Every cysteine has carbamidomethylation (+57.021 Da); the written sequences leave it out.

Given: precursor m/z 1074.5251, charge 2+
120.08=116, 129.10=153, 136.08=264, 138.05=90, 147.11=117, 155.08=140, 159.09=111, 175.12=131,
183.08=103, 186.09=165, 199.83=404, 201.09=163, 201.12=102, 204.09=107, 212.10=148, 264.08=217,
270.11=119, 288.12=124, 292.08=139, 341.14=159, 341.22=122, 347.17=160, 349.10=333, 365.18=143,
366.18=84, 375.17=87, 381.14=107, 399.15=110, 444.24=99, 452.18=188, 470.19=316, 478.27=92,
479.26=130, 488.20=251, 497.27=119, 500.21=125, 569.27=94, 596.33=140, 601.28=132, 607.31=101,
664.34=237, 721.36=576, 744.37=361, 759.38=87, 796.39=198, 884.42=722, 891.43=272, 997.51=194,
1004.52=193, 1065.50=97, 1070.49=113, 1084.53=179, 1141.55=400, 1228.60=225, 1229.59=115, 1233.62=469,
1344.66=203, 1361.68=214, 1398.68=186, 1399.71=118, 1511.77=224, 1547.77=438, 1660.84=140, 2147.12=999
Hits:
* EAESAIWQTQLFHELSMK - 95%
Mods: none | Bond coverage: 12 of 17 | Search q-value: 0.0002 | Species: Apis mellifera | Precursor neutral mass: 2147.036 Da | Order taken from the database: E1-A2, E3-A5, T9-Q10, S16-M17
Fragment ions: y1 at 147.11 | y3 at 365.18 | y4 at 478.27 | y5 at 607.31 | y6 at 744.37 | y7 at 891.43 | y8 at 1004.52 | y10 at 1233.62 | y11 at 1361.68 | y12 at 1547.77 | y13 at 1660.84 | b2 at 201.09 | b5 at 488.20 | b6 at 601.28 | y1-H2O at 129.10 | y3-H2O at 347.17 | y11-NH3 at 1344.66 | b2-H2O at 183.08 | b4-H2O at 399.15 | b5-H2O at 470.19 | prec-H2O^2 at 1065.50 | internal-AES-H2O at 270.11 | internal-AES at 288.12 | immonium F at 120.08 | immonium W at 159.09

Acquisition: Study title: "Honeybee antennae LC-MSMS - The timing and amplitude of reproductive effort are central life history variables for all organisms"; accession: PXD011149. Sample organism: Apis mellifera. Cleaved with trypsin. Mass spectrometer: Q Exactive.